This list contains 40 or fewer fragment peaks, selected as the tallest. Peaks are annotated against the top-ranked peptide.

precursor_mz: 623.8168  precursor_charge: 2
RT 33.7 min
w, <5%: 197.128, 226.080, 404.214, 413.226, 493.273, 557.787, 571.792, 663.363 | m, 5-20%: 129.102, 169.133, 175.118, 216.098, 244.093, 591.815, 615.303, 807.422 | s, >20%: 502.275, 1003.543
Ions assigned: internal-PV-CO (169.13) | y1 (175.12) | internal-PV (197.13) | a2 (216.10) | b2-H2O (226.08) | b2 (244.09) | y7++ (404.21) | y3 (413.23) | y9-H2O++ (493.27) | y9++ (502.28) | y10-H2O++ (557.79) | p-NH3++ (615.30) | y5 (663.36) | y7 (807.42) | y9 (1003.54)
Top candidate: NEPVGSHLTHR
Est. probability: 0.99
Modifications: none
Chemical formula: C52H83N19O17
Precursor mass error: -1.9 ppm
Intensity explained: 89%
From protein: Glycosyl transferase (wbpZ, Q88LX5)
Species: Pseudomonas putida
Neutral mass: 1245.619 Da

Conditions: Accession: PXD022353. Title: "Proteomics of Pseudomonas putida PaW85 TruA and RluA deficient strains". The sample under study is from Pseudomonas putida KT2440. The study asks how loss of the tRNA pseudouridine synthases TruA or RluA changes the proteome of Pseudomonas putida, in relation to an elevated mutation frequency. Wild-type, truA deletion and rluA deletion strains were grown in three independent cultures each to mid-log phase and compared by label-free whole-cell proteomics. Recorded for this sample: strain: PaW85 (KT2440 isogenic); material: whole cells; genotype: rluA deletion; medium: M9 glucose + casamino acids; time: mid-log phase. Proteolysis: trypsin. These spectra were measured on LTQ Orbitrap XL.